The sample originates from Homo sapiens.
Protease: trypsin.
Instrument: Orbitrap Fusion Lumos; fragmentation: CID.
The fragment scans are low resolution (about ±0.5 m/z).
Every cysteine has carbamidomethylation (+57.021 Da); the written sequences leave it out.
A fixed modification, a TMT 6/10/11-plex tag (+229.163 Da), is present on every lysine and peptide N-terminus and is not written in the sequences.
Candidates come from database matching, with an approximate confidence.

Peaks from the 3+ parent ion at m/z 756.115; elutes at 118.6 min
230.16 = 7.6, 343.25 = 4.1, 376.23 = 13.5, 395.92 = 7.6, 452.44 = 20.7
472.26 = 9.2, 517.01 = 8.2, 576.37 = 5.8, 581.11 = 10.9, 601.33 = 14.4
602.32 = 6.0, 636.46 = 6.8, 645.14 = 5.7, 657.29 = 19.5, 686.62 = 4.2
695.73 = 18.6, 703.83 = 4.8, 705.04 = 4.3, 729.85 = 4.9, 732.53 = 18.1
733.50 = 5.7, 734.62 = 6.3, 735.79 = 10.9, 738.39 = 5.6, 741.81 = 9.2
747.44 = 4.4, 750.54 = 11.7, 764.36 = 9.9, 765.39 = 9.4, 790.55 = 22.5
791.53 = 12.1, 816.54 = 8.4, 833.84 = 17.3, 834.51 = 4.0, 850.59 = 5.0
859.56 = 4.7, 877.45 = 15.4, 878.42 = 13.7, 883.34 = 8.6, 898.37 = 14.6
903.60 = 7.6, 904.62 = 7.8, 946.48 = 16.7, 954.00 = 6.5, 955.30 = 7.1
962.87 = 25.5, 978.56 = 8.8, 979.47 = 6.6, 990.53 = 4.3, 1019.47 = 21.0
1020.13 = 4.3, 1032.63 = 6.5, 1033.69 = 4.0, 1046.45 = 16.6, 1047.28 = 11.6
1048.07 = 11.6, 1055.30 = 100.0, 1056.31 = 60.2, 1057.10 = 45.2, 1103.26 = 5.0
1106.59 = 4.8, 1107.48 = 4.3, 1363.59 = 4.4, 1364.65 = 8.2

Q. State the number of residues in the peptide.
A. Its length is 13 residues.

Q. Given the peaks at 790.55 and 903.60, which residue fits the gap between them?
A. The peaks are 113.05 apart, matching leucine or isoleucine (L/I) with residue mass 113.08.

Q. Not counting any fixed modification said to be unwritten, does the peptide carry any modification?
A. No, there is none to report.

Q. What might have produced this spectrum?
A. LEEYLTQQEIGKK
Confidence in the match: 99%
Competing matches: n/a

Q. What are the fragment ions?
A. 343.25 b1, 376.23 y1, 395.92 y3²⁺, 452.44 y4²⁺, 472.26 b2, 517.01 y5²⁺, 581.11 y6²⁺, 601.33 b3, 602.32 b3 13C, 645.14 y7²⁺, 695.73 y8²⁺, 729.85 b10-H2O²⁺, 764.36 b4, 790.55 y3, 791.53 y3 13C, 833.84 y10²⁺, 877.45 b5, 898.37 y11²⁺, 903.60 y4, 946.48 b12²⁺, 962.87 y12²⁺, 978.56 b6, 979.47 b6 13C, 1032.63 y5, 1033.69 y5 13C, 1106.59 b7, 1363.59 b9

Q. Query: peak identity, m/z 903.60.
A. The ion y4 gives the peak at m/z 903.60; it corresponds to the last 4 residues (IGKK), charge 1+.